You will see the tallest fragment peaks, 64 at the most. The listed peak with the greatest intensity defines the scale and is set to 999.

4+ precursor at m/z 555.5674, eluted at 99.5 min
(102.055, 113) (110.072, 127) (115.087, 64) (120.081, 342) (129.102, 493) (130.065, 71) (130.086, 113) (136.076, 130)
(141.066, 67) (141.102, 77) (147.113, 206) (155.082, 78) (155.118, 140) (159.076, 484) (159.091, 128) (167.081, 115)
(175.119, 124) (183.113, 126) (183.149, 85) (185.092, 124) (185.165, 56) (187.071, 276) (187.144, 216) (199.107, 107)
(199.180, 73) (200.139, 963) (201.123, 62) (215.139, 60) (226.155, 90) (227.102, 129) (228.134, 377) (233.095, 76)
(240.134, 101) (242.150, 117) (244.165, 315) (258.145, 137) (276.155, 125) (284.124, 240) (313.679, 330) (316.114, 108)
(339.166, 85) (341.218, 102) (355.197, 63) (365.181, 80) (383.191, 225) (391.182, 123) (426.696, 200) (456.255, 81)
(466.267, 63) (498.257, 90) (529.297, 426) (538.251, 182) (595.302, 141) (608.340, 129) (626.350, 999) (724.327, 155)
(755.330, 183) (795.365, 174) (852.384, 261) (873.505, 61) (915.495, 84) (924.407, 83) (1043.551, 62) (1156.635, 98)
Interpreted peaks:
* 147.11 = y1 +K
* 244.17 = y2 +P
* 529.30 = y5 +PST
* 626.35 = y6 +P
* 313.68 = y6 2+
* 228.13 = b2 +NI
* 341.22 = b3 +I
* 129.10 = y1-H2O
* 130.09 = y1-NH3
* 226.16 = y2-H2O
* 608.34 = y6-H2O
* 200.14 = a2
* 284.12 = internal-PEG
* 383.19 = internal-VPEG
* 102.06 = imm(E)
* 120.08 = imm(F)
What it could be:
1. NIIQKFEKVPEGPIPPSTPK	90%
Monoisotopic mass: 2218.2362 Da | Precursor error: +2.0 ppm | Share of listed intensity explained: 48% | Protein match: Beta-galactosidase (GLB1, P16278) | Protein positions: 352-371 | Taxon: Homo sapiens | Precursor neutral mass: 2218.240 Da | Order taken from the database: N1-I2, Q4-I14, P16-T18

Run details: The sample material stems from Homo sapiens. Sample conditions: material: primary fibroblasts; treatment: untreated control; extract: cytoplasmic fraction; method: LC-MS/MS data-dependent, Q Exactive, label-free. Protein digestion was performed with trypsin. The method of fragmentation was HCD.